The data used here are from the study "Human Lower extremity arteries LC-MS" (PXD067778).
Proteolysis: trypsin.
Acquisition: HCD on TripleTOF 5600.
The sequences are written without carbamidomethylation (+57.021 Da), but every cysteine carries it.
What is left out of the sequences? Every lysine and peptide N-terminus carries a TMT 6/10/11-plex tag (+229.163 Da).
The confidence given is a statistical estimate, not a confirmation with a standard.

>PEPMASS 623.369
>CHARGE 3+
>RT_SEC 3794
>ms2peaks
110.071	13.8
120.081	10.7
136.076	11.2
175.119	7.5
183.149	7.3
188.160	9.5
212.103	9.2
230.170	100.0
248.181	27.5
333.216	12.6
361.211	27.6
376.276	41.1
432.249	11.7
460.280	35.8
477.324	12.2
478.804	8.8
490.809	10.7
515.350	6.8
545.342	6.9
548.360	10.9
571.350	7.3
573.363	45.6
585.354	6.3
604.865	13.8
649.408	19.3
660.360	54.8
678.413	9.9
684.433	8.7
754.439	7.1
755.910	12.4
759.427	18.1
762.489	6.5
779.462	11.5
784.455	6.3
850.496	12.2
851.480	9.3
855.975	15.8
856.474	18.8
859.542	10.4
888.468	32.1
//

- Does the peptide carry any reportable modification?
  No reportable modification.

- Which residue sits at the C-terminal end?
  K (lysine).

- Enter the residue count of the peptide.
  12 residues.

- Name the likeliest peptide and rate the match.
  MALDVEIATYRK
Estimated probability: 0.90

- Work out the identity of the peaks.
  376.276 is y1, 490.809 is y6++, 604.865 is y8++, 754.439 is y11++, 361.211 is b1, 432.249 is b2, 660.360 is b4, 759.427 is b5, 888.468 is b6, 515.350 is y2-NH3, 678.413 is y3-NH3, 779.462 is y4-NH3, 850.496 is y5-NH3, 333.216 is a1, 136.076 is immonium Y, 230.170 is tag ion

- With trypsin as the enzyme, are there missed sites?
  1 skipped, after R11.

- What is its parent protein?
  Desmin (DES, P17661), residues 396 to 407.

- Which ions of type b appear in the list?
  b1, b2, b4, b5 and b6.